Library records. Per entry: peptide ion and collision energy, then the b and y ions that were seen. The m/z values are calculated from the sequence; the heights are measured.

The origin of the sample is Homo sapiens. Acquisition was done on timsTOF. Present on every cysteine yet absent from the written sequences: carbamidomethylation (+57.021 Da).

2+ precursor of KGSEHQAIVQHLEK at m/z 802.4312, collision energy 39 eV
(851.437, 1.00) "b8", (389.239, 0.98) "y3", (654.357, 0.95) "y5", (738.353, 0.55) "b7", (667.316, 0.54) "b6", (1078.564, 0.49) "b10", (950.505, 0.36) "b9", (937.547, 0.33) "y8",
(1202.664, 0.24) "y10", (402.198, 0.19) "b4", (526.298, 0.19) "y4"

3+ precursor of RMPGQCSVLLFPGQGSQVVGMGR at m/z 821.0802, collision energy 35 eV
(660.330, 1.00) "y13^2+", (586.796, 0.88) "y12^2+", (458.710, 0.71) "b8^2+", (571.794, 0.68) "b10^2+", (971.985, 0.64) "b18^2+", (1172.584, 0.63) "y12", (786.395, 0.58) "b14^2+", (1142.581, 0.58) "b10",
(409.176, 0.50) "b7^2+", (773.414, 0.44) "y15^2+", (645.328, 0.41) "b11^2+", (420.202, 0.39) "y4", (570.282, 0.38) "b5", (1029.497, 0.36) "b9", (890.451, 0.33) "y9", (515.252, 0.32) "b9^2+",
(916.413, 0.32) "b8", (1075.531, 0.28) "y11", (833.430, 0.18) "y8", (1319.652, 0.16) "y13", (1289.649, 0.13) "b11", (519.271, 0.11) "y5", (618.339, 0.11) "y6", (746.398, 0.07) "y7"

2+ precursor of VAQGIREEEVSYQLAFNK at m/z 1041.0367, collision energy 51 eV
(479.261, 1.00) "y4", (408.224, 0.83) "y3", (592.345, 0.70) "y5", (469.277, 0.68) "b5", (720.404, 0.62) "y6", (1198.606, 0.59) "b11", (261.156, 0.52) "y2", (1361.670, 0.41) "b12",
(970.499, 0.39) "y8", (1602.812, 0.33) "b14", (1111.574, 0.21) "b10", (625.378, 0.19) "b6", (1489.728, 0.19) "b13", (1069.568, 0.17) "y9"

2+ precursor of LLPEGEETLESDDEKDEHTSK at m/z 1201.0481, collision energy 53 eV
(453.271, 1.00) "b4", (1203.512, 0.61) "y10", (869.425, 0.49) "b8", (472.251, 0.46) "y4", (1088.485, 0.44) "y9", (973.458, 0.41) "y8", (1290.544, 0.36) "y11", (982.509, 0.17) "b9"

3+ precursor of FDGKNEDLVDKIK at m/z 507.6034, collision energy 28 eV
(503.319, 1.00) "y4", (601.343, 0.96) "y10^2+", (388.292, 0.90) "y3", (263.103, 0.88) "b2", (830.498, 0.73) "y7", (602.387, 0.73) "y5", (687.849, 0.68) "b12^2+", (687.367, 0.65) "y12^2+",
(919.416, 0.63) "b8", (629.854, 0.58) "y11^2+", (715.471, 0.56) "y6", (959.541, 0.47) "y8", (562.262, 0.39) "b5", (806.332, 0.35) "b7", (1073.584, 0.31) "y9"

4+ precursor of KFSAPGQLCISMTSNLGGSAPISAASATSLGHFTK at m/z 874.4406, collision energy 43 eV
(415.232, 1.00) "b8^2+", (851.942, 0.72) "y18^2+", (829.457, 0.70) "b8", (660.826, 0.70) "b12^2+", (588.314, 0.60) "b6", (395.229, 0.56) "y3", (989.487, 0.50) "b9", (744.396, 0.48) "y15^2+",
(1190.616, 0.48) "y12", (532.288, 0.47) "y4", (1088.056, 0.46) "y23^2+", (1153.576, 0.43) "y24^2+", (789.425, 0.38) "y7", (495.247, 0.37) "b9^2+", (1102.571, 0.37) "b10", (702.393, 0.37) "y6",
(589.309, 0.36) "y5", (276.171, 0.34) "b2", (1188.588, 0.34) "b24^2+", (1277.648, 0.34) "y13", (434.240, 0.33) "b4", (716.373, 0.30) "b7", (711.349, 0.28) "b13^2+", (1048.542, 0.26) "y10",
(1037.532, 0.24) "y22^2+", (890.473, 0.22) "y8", (880.452, 0.17) "y19^2+", (481.259, 0.15) "y9^2+", (1189.603, 0.10) "b11"

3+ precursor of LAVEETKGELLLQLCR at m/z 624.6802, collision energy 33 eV
(689.376, 1.00) "y5", (576.292, 0.44) "y4", (957.489, 0.36) "b9", (879.975, 0.28) "y15^2+", (522.797, 0.28) "y8^2+", (615.355, 0.26) "y10^2+", (730.401, 0.25) "y12^2+", (828.446, 0.24) "b8",
(844.456, 0.22) "y14^2+", (413.239, 0.22) "b4", (665.879, 0.22) "y11^2+", (288.650, 0.20) "y4^2+", (592.332, 0.20) "b11^2+", (1101.609, 0.19) "y9", (542.282, 0.17) "b5", (448.234, 0.17) "y3",
(915.544, 0.15) "y7", (335.150, 0.14) "y2", (551.308, 0.14) "y9^2+", (1330.751, 0.13) "y11", (1229.703, 0.11) "y10", (794.922, 0.10) "y13^2+", (771.425, 0.09) "b7", (802.460, 0.08) "y6",
(1070.573, 0.06) "b10", (1044.587, 0.03) "y8"

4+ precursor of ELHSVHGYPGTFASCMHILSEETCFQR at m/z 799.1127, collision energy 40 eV
(760.374, 1.00) "b7", (510.749, 0.95) "b9^2+", (610.277, 0.93) "y4", (380.193, 0.82) "b3", (899.389, 0.81) "y14^2+", (462.222, 0.64) "b8^2+", (1008.442, 0.64) "y16^2+", (1087.477, 0.63) "y18^2+",
(934.908, 0.58) "y15^2+", (710.338, 0.57) "y11^2+", (1169.526, 0.51) "y9", (450.246, 0.50) "y3", (539.259, 0.50) "b10^2+", (711.324, 0.49) "y5", (742.352, 0.49) "b14^2+", (566.293, 0.47) "b5",
(1136.003, 0.44) "y19^2+", (923.437, 0.41) "b8", (485.208, 0.24) "y7^2+", (969.409, 0.16) "y7", (1056.442, 0.09) "y8", (1282.610, 0.08) "y10"

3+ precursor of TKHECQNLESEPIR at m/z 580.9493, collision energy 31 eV
(385.256, 1.00) "y3", (601.330, 0.95) "y5", (730.373, 0.77) "y6", (570.759, 0.69) "b9^2+", (496.251, 0.58) "b4", (843.457, 0.44) "y7", (957.500, 0.41) "y8", (898.384, 0.40) "b7",
(614.275, 0.38) "b10^2+", (656.282, 0.36) "b5", (784.341, 0.35) "b6"

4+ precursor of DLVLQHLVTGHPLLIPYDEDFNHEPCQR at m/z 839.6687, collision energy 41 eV
(560.261, 1.00) "y4", (826.362, 0.79) "y6", (441.271, 0.71) "b4", (853.847, 0.63) "y13^2+", (723.789, 0.53) "y11^2+", (825.490, 0.53) "b15^2+", (1071.999, 0.51) "y17^2+", (601.754, 0.46) "y9^2+",
(712.406, 0.43) "b13^2+", (1023.473, 0.43) "y16^2+", (569.329, 0.42) "b5", (940.405, 0.42) "y7", (413.685, 0.41) "y6^2+", (1213.669, 0.40) "b11", (910.389, 0.40) "y14^2+", (706.388, 0.39) "b6",
(689.304, 0.36) "y5", (328.187, 0.33) "b3", (463.208, 0.31) "y3", (819.472, 0.29) "b7", (1087.474, 0.28) "y8", (966.931, 0.27) "y15^2+", (768.948, 0.25) "b14^2+", (1076.610, 0.25) "b10",
(918.541, 0.24) "b8", (607.338, 0.18) "b11^2+", (666.275, 0.05) "y10^2+"

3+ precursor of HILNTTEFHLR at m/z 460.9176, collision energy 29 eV
(701.373, 1.00) "y5", (478.277, 0.76) "b4", (509.259, 0.59) "y8^2+", (572.330, 0.57) "y4", (425.262, 0.54) "y3", (364.234, 0.46) "b3", (251.150, 0.43) "b2", (579.325, 0.35) "b5",
(802.421, 0.31) "y6", (1017.511, 0.23) "y8", (809.415, 0.15) "b7", (680.373, 0.04) "b6"

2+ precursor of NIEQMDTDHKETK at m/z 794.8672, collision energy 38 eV
(357.177, 1.00) "b3", (228.134, 0.99) "b2", (1212.531, 0.96) "b10", (1361.600, 0.96) "y11", (642.357, 0.92) "y5", (377.203, 0.75) "y3", (1232.558, 0.64) "y10", (485.235, 0.61) "b4",
(973.458, 0.58) "y8", (858.432, 0.30) "y7", (1104.499, 0.29) "y9"